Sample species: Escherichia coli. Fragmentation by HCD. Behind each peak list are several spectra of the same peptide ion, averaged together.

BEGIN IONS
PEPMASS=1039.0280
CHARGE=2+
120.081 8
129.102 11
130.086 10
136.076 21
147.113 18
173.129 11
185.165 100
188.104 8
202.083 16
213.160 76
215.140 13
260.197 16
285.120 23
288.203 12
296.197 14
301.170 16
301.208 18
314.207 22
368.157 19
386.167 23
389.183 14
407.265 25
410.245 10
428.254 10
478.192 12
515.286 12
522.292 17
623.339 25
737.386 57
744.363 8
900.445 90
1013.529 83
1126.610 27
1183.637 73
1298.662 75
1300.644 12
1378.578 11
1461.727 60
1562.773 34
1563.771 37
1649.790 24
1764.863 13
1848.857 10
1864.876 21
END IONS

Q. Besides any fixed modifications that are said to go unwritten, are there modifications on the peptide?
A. None to report.

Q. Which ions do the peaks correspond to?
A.
- 185.165: a2
- 900.445: y7
- 1013.529: y8
- 213.160: b2
- 1298.662: y11
- 1183.637: y10
- 1461.727: y12
- 737.386: y6
- 1563.771: y13+i
- 1562.773: y13
- 1126.610: y9
- 407.265: y3
- 623.339: y5
- 1649.790: y14
- 314.207: b3
- 136.076: imm Y
- 1864.876: y16
- 147.113: y1
- 522.292: y4
- 202.083: internal-NS
- 260.197: y2
- 296.197: b3-18
- 215.140: internal-IT
- 515.286: b5
- 478.192: internal-NTDF
- 129.102: y1-18
- 428.254: b4
- 130.086: y1-17
- 410.245: b4-18
- 120.081: imm F

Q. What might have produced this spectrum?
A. VITNSTYDGLLYNTDFIK [confident, 99%]

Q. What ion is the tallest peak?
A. The peak at m/z 185.165 is the ion a2, which here means the first 2 residues (VI), charge 1+, minus CO.